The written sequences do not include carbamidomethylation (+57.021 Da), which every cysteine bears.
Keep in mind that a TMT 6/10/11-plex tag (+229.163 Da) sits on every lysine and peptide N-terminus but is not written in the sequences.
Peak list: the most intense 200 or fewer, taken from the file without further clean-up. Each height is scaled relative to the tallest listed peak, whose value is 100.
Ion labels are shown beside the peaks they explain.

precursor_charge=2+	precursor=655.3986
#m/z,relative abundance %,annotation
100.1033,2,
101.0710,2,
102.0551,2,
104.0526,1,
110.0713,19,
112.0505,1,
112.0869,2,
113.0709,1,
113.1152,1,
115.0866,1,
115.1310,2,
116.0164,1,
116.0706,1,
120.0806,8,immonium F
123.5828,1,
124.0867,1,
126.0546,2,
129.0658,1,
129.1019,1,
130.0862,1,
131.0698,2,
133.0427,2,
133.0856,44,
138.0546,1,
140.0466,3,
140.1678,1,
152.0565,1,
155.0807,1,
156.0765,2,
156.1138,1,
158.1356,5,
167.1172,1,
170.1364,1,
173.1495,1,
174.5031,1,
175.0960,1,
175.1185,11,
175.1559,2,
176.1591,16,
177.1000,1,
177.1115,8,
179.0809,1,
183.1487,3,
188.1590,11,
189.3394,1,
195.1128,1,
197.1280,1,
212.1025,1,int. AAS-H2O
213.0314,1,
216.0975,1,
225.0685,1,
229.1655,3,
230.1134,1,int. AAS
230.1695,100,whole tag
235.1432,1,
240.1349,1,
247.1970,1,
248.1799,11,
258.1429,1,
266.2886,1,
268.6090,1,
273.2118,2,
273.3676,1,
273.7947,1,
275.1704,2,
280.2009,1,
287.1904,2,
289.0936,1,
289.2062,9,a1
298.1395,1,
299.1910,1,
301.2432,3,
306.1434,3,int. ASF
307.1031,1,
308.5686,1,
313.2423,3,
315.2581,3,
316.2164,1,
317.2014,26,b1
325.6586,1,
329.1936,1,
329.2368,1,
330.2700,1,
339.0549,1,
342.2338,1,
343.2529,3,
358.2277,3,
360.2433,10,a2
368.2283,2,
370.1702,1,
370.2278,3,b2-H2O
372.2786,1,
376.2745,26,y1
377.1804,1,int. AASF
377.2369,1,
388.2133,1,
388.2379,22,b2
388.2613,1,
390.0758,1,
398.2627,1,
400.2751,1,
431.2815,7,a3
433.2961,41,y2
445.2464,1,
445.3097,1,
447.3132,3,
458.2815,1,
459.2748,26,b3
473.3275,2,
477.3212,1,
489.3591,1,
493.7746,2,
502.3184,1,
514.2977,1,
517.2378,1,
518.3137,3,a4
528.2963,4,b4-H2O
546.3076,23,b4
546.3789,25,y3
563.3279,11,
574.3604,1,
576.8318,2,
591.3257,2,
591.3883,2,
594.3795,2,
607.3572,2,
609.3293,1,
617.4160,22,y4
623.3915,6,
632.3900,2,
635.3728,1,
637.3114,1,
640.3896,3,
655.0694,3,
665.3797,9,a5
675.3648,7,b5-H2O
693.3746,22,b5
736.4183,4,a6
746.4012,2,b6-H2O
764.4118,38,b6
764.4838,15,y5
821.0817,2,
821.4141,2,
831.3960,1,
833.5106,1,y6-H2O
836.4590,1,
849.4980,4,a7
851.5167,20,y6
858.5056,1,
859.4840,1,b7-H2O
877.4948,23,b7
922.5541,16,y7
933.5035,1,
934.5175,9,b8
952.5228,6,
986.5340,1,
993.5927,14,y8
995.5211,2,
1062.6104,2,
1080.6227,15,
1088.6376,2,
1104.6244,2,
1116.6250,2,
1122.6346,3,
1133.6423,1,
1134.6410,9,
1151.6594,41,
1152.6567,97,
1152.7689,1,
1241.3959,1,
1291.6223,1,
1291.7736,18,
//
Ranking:
1) SAASFALGK, 99%
Mods: only the fixed ones
Molecular formula: C54[13C]8H102N12[15N]2O16
Theoretical neutral mass: 1308.7807 Da
Mass error: +1.5 ppm
Intensity explained: 52%
Bond coverage: 8 of 8
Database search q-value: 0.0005
Source protein: Cullin-associated NEDD8-dissociated protein 1 (NEMVEDRAFT_v1g128552, A7SR99)
Residues: 880-888
Neutral mass: 1308.783 Da
Residues the ladder does not order: none

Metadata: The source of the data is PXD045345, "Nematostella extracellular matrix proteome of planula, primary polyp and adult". The biological source of the sample is Nematostella vectensis. Experimental condition: material: decellularized mesoglea (extracellular matrix). Enzyme used for proteolysis: trypsin. Instrument for these spectra: Q Exactive.